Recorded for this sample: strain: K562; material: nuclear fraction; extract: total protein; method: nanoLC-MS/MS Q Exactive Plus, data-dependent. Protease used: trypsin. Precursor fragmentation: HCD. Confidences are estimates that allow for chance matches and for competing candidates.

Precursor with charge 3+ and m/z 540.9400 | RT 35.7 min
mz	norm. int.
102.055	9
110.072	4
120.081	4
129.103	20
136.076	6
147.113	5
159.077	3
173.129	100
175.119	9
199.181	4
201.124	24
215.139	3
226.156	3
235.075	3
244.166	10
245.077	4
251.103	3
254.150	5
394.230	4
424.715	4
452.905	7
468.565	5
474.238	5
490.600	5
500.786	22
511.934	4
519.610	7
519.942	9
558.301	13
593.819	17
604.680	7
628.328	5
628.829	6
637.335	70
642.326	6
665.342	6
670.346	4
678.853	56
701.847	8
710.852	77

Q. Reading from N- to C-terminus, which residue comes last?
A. R (arginine).

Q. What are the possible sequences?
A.
#1 SLM(ox)SADNVRQQLSR: secure, 99%

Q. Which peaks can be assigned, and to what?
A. 175.119 -> y1 | 394.230 -> y6(2+) | 500.786 -> y8(2+) | 558.301 -> y9(2+) | 593.819 -> y10(2+) | 637.335 -> y11(2+) | 710.852 -> y12(2+) | 474.238 -> y12(3+) | 511.934 -> y13(3+) | 201.124 -> b2 | 628.328 -> y11-H2O(2+) | 678.853 -> y12-CH4SO(2+) | 701.847 -> y12-H2O(2+) | 173.129 -> a2 | 519.610 -> parent-CH4SO(3+) | 159.077 -> internal-SA | 235.075 -> internal-M(ox)S | 519.942 -> parent-CH4SO(3+) 13C | 628.829 -> y11-H2O(2+) 13C